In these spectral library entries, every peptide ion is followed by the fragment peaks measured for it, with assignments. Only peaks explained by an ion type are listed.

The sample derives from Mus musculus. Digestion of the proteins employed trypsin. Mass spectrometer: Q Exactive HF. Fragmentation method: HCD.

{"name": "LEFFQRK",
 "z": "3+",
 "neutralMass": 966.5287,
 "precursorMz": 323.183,
 "ms2": [[120.081,999,"imm(F)"],[578.341,473,"y_4"],[431.272,335,"y_3"],[418.724,307,"y_6-H2O++"],[249.123,244,"int EF-CO"],[289.674,217,"y_4++"],[215.140,158,"a_2"],[363.209,157,"y_5++"],[147.113,153,"y_1"],[129.102,114,"y_1-H2O"],[130.087,110,"y_1-NH3"],[102.055,93,"imm(E)"],[414.246,86,"y_3-NH3"],[303.214,80,"y_2"],[561.317,78,"y_4-NH3"],[427.730,52,"y_6++"],[725.403,42,"y_5"],[259.107,41,"int EF-H2O"],[243.134,40,"b_2"],[413.259,31,"y_3-H2O"],[286.187,30,"y_2-NH3"],[285.167,29,"int QR"],[277.117,28,"int EF"],[101.071,27,"imm(Q)"],[112.087,23,"imm(R-NH3)"],[276.135,22,"int FQ"]]}
Est. probability: 99%

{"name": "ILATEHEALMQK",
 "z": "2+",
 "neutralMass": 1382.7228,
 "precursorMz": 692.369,
 "ms2": [[199.180,999,"a_2"],[110.072,846,"imm(H)"],[227.175,829,"b_2"],[579.285,696,"y_10++"],[1157.563,687,"y_10"],[147.113,653,"y_1"],[636.322,634,"y_11++ 13C"],[635.825,593,"y_11++"],[129.102,543,"y_1-H2O"],[856.436,524,"y_7"],[865.435,459,"b_8"],[258.145,393,"y_2-NH3"],[1086.528,383,"y_9"],[978.520,350,"b_9"],[130.087,321,"y_1-NH3"],[543.764,319,"y_9++"],[590.334,294,"y_5"],[101.071,277,"imm(Q)"],[1109.549,258,"b_10"],[275.170,251,"y_2"],[428.722,232,"y_7++"],[406.211,228,"y_3"],[719.368,225,"y_6"],[570.274,223,"y_10-H2O++"],[257.161,221,"y_2-H2O"],[683.850,215,"precursor-NH3++"],[298.211,185,"b_3"],[104.053,184,"imm(M)"],[302.135,178,"int ATE"],[985.468,170,"y_8"],[683.359,169,"precursor-H2O++"],[794.398,167,"b_7"],[260.106,145,"int MQ"],[173.092,136,"int AT"],[626.818,133,"y_11-H2O++"],[519.295,131,"y_4"]]}
Est. probability: 99%

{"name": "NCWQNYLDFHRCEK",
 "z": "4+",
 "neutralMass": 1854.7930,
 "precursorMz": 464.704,
 "ms2": [[136.076,999,"imm(Y)"],[467.714,621,"y_7++"],[410.200,434,"y_6++"],[159.091,390,"imm(W)"],[524.255,348,"y_8++"],[129.102,318,"y_1-H2O"],[120.081,271,"imm(F)"],[147.113,261,"y_1"],[672.325,229,"y_5"],[336.664,227,"y_5++"],[130.087,204,"y_1-NH3"],[934.418,162,"y_7"],[110.072,157,"imm(H)"],[819.391,150,"y_6"],[190.065,130,"a_2"],[404.141,102,"b_3"],[535.266,96,"y_4"],[459.206,94,"y_7-H2O++ 13C"],[229.118,90,"int LD"],[458.708,90,"y_7-H2O++"],[201.123,81,"int LD-CO"],[718.323,81,"y_11-NH3++"],[315.145,80,"int WQ"],[218.059,75,"b_2"],[101.072,59,"imm(Q)"],[532.197,58,"b_4"]]}
Est. probability: 99%

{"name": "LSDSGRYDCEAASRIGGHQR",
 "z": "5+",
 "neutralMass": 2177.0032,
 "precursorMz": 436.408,
 "ms2": [[621.628,999,"y_17+++"],[526.789,699,"y_10++"],[491.271,408,"y_9++"],[659.970,313,"y_18+++"],[592.616,266,"y_16+++"],[175.071,265,"int SD-CO"],[136.076,228,"imm(Y)"],[203.066,204,"int SD"],[173.128,202,"a_2"],[110.072,191,"imm(H)"],[455.752,172,"y_8++"],[642.816,166,"y_12++"],[591.310,155,"y_11++"],[102.055,138,"imm(E)"],[175.119,131,"y_1"],[700.334,117,"y_13++"],[201.124,100,"b_2"],[554.277,89,"y_5"],[115.050,75,"int GG"],[667.369,72,"y_6"],[781.853,72,"y_14++"],[518.280,61,"y_10-NH3++"],[582.305,54,"y_11-H2O++"],[412.232,52,"y_7++"],[482.759,51,"y_9-NH3++"],[351.529,50,"y_10+++"]]}
Est. probability: 99%